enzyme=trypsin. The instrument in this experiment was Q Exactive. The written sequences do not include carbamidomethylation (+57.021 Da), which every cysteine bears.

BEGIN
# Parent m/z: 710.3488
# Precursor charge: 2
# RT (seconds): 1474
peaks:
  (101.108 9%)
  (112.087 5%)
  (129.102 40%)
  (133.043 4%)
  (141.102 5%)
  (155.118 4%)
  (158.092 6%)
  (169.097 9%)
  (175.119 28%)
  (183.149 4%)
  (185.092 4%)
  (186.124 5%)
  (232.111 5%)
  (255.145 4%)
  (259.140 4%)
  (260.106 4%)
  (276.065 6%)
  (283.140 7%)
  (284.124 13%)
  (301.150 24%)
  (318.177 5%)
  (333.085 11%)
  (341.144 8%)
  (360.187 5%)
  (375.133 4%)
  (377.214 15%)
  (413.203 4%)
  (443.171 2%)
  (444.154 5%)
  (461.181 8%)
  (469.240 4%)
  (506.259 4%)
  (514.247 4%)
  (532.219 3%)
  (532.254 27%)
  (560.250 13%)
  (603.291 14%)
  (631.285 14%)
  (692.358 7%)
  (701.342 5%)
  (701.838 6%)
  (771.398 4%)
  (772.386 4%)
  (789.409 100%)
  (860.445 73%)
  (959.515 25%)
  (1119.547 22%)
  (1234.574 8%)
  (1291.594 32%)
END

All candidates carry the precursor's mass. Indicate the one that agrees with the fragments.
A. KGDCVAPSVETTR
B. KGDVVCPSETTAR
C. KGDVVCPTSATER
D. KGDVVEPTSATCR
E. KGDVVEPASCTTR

Choice A (KGDCVAPSVETTR).

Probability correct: 99%
Identified fragments: 101.108 a1; 112.087 imm. R-NH3; 133.043 imm. C(cam); 158.092 y1-NH3; 169.097 b2-NH3; 175.119 y1; 185.092 int(PS); 186.124 b2; 232.111 int(CV-CO); 259.140 y2-NH3; 260.106 int(CV); 276.065 int(DC); 283.140 b3-H2O; 284.124 b3-NH3; 301.150 b3; 333.085 int(GDC); 360.187 y3-NH3; 375.133 int(DCV); 377.214 y3; 413.203 int(PSVE); 443.171 b4-H2O; 444.154 b4-NH3; 461.181 b4; 506.259 y4; 514.247 int(PSVET); 532.254 a5; 560.250 b5; 603.291 a6; 631.285 b6; 692.358 y6; 701.342 precursor-H2O++; 701.838 precursor-NH3++; 771.398 y7-H2O; 772.386 y7-NH3; 789.409 y7; 860.445 y8; 959.515 y9; 1119.547 y10; 1234.574 y11; 1291.594 y12